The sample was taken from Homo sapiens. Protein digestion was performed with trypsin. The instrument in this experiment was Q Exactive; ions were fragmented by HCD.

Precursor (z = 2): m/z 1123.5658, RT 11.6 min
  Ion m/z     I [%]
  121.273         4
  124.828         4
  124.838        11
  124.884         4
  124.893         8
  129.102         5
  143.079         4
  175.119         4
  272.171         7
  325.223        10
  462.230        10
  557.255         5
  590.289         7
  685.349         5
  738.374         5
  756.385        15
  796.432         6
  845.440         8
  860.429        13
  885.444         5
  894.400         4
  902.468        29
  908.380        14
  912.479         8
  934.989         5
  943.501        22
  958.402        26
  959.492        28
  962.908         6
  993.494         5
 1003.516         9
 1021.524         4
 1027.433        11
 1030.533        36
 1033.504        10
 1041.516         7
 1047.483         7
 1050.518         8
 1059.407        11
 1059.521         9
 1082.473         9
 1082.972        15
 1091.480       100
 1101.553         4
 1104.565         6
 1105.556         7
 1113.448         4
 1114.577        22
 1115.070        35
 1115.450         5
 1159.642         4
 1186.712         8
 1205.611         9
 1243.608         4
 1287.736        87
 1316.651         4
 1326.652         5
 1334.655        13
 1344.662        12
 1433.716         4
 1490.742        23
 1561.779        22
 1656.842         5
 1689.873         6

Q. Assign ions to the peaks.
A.
462.230 y4
590.289 y5 +Q
902.468 y8 +PSK
1003.516 y9 +T
1104.565 y10 +T
1205.611 y11 +T
1334.655 y12 +E
1433.716 y13 +V
1490.742 y14 +G
1561.779 y15 +A
1689.873 y16 +K
845.440 y16++
943.501 y18++ +PV
1030.533 y20++ +SS
557.255 b6
685.349 b7 +K
756.385 b8 +A
912.479 b10 +GV
1041.516 b11 +E
1243.608 b13 +TT
1344.662 b14 +T
1656.842 b17 +PSK
993.494 b20++ +QSN
1050.518 b21++ +N
129.102 y1-H2O
885.444 y8-NH3
1316.651 y12-H2O
934.989 y18-NH3++
1021.524 y20-H2O++
738.374 b8-H2O
1326.652 b14-H2O
325.223 int(PVK)

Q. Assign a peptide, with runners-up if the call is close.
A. ADSSPVKAGVETTTPSKQSNNK (almost certain)

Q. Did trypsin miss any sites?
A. 2; cleavage was missed after K7 and K17.

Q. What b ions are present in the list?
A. b6, b7, b8, b10, b11, b13, b14, b17, b20 and b21.